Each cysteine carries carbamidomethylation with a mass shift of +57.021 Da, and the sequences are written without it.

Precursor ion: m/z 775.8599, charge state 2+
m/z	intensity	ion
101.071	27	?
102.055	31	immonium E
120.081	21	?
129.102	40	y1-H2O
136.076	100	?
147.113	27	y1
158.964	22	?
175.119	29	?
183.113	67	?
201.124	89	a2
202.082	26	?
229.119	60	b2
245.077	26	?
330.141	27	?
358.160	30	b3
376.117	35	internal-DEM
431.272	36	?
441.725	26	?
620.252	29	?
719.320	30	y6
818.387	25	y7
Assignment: LDEMMIVVDENDK (99%)
Modified residues: none
Chemical formula: C64H107N15O25S2
Theoretical neutral mass: 1549.7004 Da
Bonds covered: 5 of 12
Observed mass: 1549.705 Da

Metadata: The sample under study is from Rattus norvegicus. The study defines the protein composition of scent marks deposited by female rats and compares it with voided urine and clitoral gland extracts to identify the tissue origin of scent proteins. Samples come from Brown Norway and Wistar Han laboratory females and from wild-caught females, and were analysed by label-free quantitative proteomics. The sample: method: nanoLC-MS/MS, data-dependent acquisition, label-free. The peptides result from digestion with trypsin.